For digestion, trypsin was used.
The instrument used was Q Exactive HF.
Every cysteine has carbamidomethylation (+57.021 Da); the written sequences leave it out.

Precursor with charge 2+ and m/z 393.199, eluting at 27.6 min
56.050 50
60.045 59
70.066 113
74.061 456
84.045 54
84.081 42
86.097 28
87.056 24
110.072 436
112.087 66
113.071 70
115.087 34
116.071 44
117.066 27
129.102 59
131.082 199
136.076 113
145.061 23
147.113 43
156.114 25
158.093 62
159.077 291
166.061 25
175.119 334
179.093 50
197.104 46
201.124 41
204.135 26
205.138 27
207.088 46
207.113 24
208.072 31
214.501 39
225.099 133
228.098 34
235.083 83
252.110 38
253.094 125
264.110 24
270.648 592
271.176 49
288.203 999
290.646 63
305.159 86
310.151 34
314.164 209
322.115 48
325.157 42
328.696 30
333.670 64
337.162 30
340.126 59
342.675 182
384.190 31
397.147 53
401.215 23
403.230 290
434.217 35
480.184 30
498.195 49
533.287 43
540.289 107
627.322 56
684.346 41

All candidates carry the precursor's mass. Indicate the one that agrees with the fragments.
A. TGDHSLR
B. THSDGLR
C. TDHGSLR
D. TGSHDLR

Selected: D, TGSHDLR.

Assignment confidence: 99%
Ions assigned: imm S 60.05, a1 74.06, imm L/I 86.10, imm H 110.07, imm R-NH3 112.09, int GS-CO 117.07, a2 131.08, int GS 145.06, y1-NH3 158.09, b2 159.08, y1 175.12, int SH-CO 197.10, int SH-H2O 207.09, int SH 225.10, b3-H2O 228.10, int HD 253.09, y4++ 270.65, y2-NH3 271.18, y2 288.20, y5-H2O++ 305.16, y5++ 314.16, int SHD-H2O 322.12, y6-H2O++ 333.67, int SHD 340.13, y6++ 342.68, p-H2O++ 384.19, int GSHD 397.15, y3 403.23, b5-H2O 480.18, b5 498.20, y4 540.29, y5 627.32, y6 684.35